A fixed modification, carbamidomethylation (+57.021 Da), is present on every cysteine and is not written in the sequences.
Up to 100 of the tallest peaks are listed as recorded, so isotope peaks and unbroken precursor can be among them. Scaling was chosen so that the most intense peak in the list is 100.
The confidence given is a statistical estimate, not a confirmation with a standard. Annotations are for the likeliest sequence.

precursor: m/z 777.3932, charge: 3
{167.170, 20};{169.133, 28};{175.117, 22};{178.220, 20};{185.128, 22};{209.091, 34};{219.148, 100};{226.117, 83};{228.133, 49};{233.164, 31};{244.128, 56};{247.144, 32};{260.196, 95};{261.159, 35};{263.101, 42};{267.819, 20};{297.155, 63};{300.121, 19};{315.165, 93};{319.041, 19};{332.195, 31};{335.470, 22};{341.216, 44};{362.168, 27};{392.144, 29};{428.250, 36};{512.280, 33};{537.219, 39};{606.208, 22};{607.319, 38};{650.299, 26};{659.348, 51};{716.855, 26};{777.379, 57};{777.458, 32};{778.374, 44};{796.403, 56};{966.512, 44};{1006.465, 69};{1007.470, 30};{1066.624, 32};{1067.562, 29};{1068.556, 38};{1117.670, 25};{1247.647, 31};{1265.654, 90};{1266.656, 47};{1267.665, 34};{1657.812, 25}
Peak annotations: [(260.20, "y(2) +IK"), (512.28, "y(4) +HD"), (659.35, "y(5) +F"), (796.40, "y(6) +H"), (966.51, "y(8) +GL"), (1067.56, "y(9) +T"), (1265.65, "y(11) +PT"), (244.13, "b(2) +DK"), (315.17, "b(3) +A"), (428.25, "b(4) +L"), (1247.65, "y(11)-H2O"), (226.12, "b(2)-H2O"), (297.16, "b(3)-H2O"), (185.13, "int. AL"), (219.15, "int. FV-CO"), (233.16, "int. LF-CO"), (247.14, "int. FV"), (261.16, "int. LF"), (263.10, "int. FD"), (332.20, "int. ALF"), (362.17, "int. VFD"), (392.14, "int. FDE"), (537.22, "int. HFHD"), (607.32, "int. PTTGLH"), (1068.56, "y(9) isotope"), (1266.66, "y(11) isotope"), (1267.67, "y(11) 2nd isotope")]
Best hit: DKALFVFDEPTTGLHFHDIK [secure]
Theoretical neutral mass: 2329.1743 Da
Neutral mass: 2329.158 Da
Residues whose order the peaks leave open: D1-K2, F5-E9, P10-T11, G13-L14, H17-D18, I19-K20

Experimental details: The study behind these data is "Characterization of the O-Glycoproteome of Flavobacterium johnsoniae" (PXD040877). Derived from Flavobacterium johnsoniae UW101. Conditions of this sample: strain: UW101; material: soluble fraction; extract: SDS-PAGE gel bands, trypsin digest. The protein sample was treated with trypsin for digestion. Recorded on Orbitrap Fusion Lumos.